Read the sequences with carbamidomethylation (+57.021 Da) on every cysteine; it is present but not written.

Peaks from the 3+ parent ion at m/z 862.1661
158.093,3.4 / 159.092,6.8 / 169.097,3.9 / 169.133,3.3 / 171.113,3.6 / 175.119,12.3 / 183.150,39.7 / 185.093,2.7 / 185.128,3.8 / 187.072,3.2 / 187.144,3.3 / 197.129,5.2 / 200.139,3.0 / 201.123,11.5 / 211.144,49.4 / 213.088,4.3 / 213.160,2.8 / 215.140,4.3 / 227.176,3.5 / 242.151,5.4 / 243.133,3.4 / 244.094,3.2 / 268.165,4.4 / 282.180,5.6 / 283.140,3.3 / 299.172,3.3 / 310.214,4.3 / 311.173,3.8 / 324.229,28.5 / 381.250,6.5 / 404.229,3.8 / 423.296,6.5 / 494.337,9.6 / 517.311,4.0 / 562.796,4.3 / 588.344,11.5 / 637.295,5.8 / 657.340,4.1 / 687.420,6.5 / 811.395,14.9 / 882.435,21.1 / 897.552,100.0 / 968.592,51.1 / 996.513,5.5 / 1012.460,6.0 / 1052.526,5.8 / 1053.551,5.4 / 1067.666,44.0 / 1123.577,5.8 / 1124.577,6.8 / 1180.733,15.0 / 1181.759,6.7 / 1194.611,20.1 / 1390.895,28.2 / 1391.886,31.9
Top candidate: DPNAGTVGVALGAAPLLVAPLVALSAAR, very high
Mass error: +0.6 ppm | Backbone bonds with an ion: 15 of 27 | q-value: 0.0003
Fragment ions:
- y9, 897.552
- y10, 968.592
- int. PL, 211.144
- y11, 1067.666
- int. PL-CO, 183.150
- int. PLL, 324.229
- y14, 1390.895
- b10, 882.435
- b14, 1194.611
- y12, 1180.733
- b9, 811.395
- y1, 175.119
- y6, 588.344
- int. TV, 201.123
- int. PLLVA, 494.337
- b13 iso1, 1124.577
- int. PLLV, 423.296
- y7, 687.420
- int. LVAP, 381.250
- b12, 1052.526
- b13, 1123.577
- b7-H2O, 637.295
- int. APL, 282.180
- int. ALG, 242.151
- int. VAP, 268.165
- b2, 213.088
- int. PLV, 310.214
- y5, 517.311
- int. AP, 169.097
- y4, 404.229
- int. AL, 185.128
- int. VA, 171.113
- int. LL, 227.176
- y1-NH3, 158.093
- int. PNA, 283.140
- int. LV, 213.160
- a2, 185.093

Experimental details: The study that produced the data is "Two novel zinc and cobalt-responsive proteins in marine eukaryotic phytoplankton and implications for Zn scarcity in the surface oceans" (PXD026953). Digestion: trypsin. The measurements were made on Q Exactive.